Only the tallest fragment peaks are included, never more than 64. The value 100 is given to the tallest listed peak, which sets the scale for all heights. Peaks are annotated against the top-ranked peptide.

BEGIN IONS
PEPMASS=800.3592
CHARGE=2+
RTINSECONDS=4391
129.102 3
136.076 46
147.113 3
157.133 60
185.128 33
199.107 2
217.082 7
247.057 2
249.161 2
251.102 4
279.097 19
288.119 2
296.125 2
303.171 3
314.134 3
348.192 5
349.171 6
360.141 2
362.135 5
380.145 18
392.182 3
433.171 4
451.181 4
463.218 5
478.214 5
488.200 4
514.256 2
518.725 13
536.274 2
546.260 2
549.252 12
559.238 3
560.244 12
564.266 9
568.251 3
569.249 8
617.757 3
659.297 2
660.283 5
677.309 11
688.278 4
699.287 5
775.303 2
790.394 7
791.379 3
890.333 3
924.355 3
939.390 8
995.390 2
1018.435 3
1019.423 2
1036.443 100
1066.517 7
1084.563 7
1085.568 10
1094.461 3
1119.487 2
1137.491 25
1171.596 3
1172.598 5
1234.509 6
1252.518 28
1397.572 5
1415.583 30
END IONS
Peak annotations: 1036.443 [y9], 157.133 [a2], 136.076 [Y immonium], 185.128 [b2], 1415.583 [y12], 1252.518 [y11], 1137.491 [y10], 279.097 [internal YD], 380.145 [internal YDT], 518.725 [y9^2], 549.252 [y5], 560.244 [y10-H2O^2], 677.309 [y6], 564.266 [b5], 939.390 [y8], 569.249 [y10^2], 217.082 [internal DT], 790.394 [y7], 349.171 [y3], 1234.509 [b11-NH3], 478.214 [y4], 463.218 [b4], 1397.572 [y12-H2O], 699.287 [y12-H2O^2], 348.192 [b3], 362.135 [internal YDT-H2O], 660.283 [y6-NH3], 688.278 [internal PC(mmts)IQAE], 251.102 [internal YD-CO], 488.200 [internal PC(mmts)IQ], 617.757 [y11-H2O^2], 559.238 [internal PC(mmts)IQA], 314.134 [internal DTP], 147.113 [y1], 1018.435 [y9-H2O], 392.182 [internal IYD], 129.102 [y1-H2O], 536.274 [a5], 247.057 [internal PC(mmts)], 1019.423 [y9-NH3], 360.141 [internal PC(mmts)I], 546.260 [b5-H2O], 288.119 [internal AES], 659.297 [y6-H2O], 1119.487 [y10-H2O], 199.107 [internal TP], 296.125 [internal DTP-H2O]
Best candidate: AIYDTPC(mmts)IQAESDK
Conf.: 99%
Alternative assignments: none
Elemental formula: C67H106N16O25S2
Calculated monoisotopic mass: 1598.6956 Da
Precursor mass error: +5.1 ppm
Matched intensity: 89%
Bonds covered: 11 of 13
Precursor neutral mass: 1598.704 Da

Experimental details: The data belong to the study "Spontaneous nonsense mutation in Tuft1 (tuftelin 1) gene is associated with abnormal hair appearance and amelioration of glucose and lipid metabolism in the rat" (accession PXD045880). The origin of the sample is Rattus norvegicus. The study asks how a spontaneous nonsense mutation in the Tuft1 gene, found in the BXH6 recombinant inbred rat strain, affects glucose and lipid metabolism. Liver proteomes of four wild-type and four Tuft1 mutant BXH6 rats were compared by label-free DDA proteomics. Sample conditions: strain: BXH6 recombinant inbred; material: liver; genotype: wild type. For digestion, trypsin was used. Acquisition details: instrument Orbitrap Exploris 480, fragmentation HCD.